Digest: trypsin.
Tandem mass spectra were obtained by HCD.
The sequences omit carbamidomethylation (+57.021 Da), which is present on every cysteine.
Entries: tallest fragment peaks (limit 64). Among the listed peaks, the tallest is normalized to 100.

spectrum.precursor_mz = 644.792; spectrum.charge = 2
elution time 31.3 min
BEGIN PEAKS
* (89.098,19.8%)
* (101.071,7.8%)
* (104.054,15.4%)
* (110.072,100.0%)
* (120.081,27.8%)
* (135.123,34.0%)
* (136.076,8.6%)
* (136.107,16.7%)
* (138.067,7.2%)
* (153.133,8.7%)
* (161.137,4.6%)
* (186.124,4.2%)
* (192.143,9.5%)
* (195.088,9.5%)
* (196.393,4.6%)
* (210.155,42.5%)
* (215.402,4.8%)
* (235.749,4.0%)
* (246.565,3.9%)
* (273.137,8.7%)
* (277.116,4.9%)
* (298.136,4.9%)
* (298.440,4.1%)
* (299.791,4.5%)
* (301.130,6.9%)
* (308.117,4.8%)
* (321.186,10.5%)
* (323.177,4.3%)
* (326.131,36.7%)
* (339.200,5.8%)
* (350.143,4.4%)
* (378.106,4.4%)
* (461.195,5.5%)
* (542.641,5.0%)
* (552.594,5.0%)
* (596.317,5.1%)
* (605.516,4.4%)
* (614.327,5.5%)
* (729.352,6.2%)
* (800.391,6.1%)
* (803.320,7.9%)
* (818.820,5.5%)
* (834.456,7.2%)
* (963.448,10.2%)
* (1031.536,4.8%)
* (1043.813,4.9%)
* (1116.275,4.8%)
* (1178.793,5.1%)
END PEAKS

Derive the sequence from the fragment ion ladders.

With m/z 644.792 and charge 2+, the precursor has a neutral mass of 1287.569 Da.

The y series is read from the C-terminus and starts from water plus a proton (19.018):
y1 153.133: +134.115 = K(+6.02)
y2 210.155: +57.022 = G
y3 339.200: +129.045 = E
y5 614.327: +275.127 = a gap consistent with F + Q, or K + M(+15.99)
y6 729.352: +115.025 = D
y7 800.391: +71.039 = A
y8 963.448: +163.057 = Y
From the final y ion to the whole peptide (MH+): 325.13 = a gap (residues unknown)

b ions, from the N-terminus, starting at a proton (1.007):
b ion 326.131: +325.124 = a gap (residues unknown)
b ion 803.320: +477.189 = a gap (residues unknown)

Between the cleavages of b 803.320 and y 614.327, by the precursor mass: 128.06 = Q
Between the cleavages of b 803.320 and y 339.200, by the precursor mass: 147.06 = F

What the steps support is <325.124>YADQFEGK[+6.0201]; they leave the rest open.

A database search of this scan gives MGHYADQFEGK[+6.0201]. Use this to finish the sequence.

325.124: MGH, 325.121 by calculation
Total: 1287.565 Da calculated, 1287.569 Da from the precursor.

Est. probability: 0.99
Interpreted peaks:
101.07 imm(Q)
104.05 imm(M)
110.07 imm(H)
120.08 imm(F)
135.12 y1-H2O
136.08 imm(Y)
136.11 y1-NH3
153.13 y1
192.14 y2-H2O
195.09 internal GH
210.16 y2
273.14 internal HY-CO
298.14 a3
301.13 internal HY
308.12 b3-H2O
321.19 y3-H2O
326.13 b3
339.20 y3
596.32 y5-H2O
614.33 y5
729.35 y6
800.39 y7
803.32 b7
963.45 y8